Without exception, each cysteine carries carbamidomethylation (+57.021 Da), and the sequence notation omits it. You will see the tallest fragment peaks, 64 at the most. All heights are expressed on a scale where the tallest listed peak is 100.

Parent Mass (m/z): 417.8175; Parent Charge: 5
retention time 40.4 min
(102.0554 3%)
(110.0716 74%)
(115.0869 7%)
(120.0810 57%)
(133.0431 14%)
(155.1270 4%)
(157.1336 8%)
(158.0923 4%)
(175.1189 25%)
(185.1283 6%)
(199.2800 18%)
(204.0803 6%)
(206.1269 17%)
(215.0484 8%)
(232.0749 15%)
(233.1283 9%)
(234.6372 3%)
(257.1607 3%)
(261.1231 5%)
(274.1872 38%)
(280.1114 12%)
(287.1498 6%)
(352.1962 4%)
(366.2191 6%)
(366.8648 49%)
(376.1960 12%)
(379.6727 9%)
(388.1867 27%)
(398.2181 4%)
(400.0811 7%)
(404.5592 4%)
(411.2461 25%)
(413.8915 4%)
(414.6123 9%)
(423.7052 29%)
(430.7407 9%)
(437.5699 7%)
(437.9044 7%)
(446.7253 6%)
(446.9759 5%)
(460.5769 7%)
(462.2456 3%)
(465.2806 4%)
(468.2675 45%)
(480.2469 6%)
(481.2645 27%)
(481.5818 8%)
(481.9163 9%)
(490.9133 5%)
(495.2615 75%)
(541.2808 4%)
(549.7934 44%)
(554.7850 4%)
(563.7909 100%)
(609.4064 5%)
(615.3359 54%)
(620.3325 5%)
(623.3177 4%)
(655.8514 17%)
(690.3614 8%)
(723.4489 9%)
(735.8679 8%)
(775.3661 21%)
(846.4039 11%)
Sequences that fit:
#1 FRTGLREEHLACFGHVR | 99%
Formula: C91H141N31O24S
Calculated monoisotopic mass: 2084.0486 Da
Precursor error: +1.2 ppm
Backbone bonds with an ion: 12 of 16
Taxon: Homo sapiens
Measured neutral mass: 2084.051 Da
Order taken from the database: F1-G4, L5-R6
Assigned peaks: 563.7909 is b9++; 495.2615 is b8++; 110.0716 is Imm-H; 120.0810 is Imm-F; 615.3359 is y5+; 468.2675 is y4+; 274.1872 is y2+; 423.7052 is y7++; 388.1867 is y6++; 175.1189 is y1+; 411.2461 is y3+; 775.3661 is y6+; 655.8514 is b11++; 206.1269 is y3++; 232.0749 is internal AC; 133.0431 is Imm-C(cam); 376.1960 is b9+++; 846.4039 is y7+; 379.6727 is y6-NH3++; 430.7407 is b7++; 735.8679 is b12++; 157.1336 is internal LA-CO; 437.9044 is b11+++ isotope; 437.5699 is b11+++; 204.0803 is internal AC-CO; 366.2191 is b6++; 287.1498 is b2-NH3+; 480.2469 is y8++; 185.1283 is internal LA; 620.3325 is b10++; 490.9133 is b12+++; 413.8915 is b10+++; 554.7850 is b9-H2O++; 158.0923 is y1-NH3+; 462.2456 is b4+; 234.6372 is y4++; 102.0554 is Imm-E; 257.1607 is y2-NH3+

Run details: Organism of origin: Homo sapiens. Experimental condition: strain: HEK293; material: cells; method: SILAC labelling; fraction: 02. Peptides were produced with trypsin as the protease. Peptides were fragmented with HCD.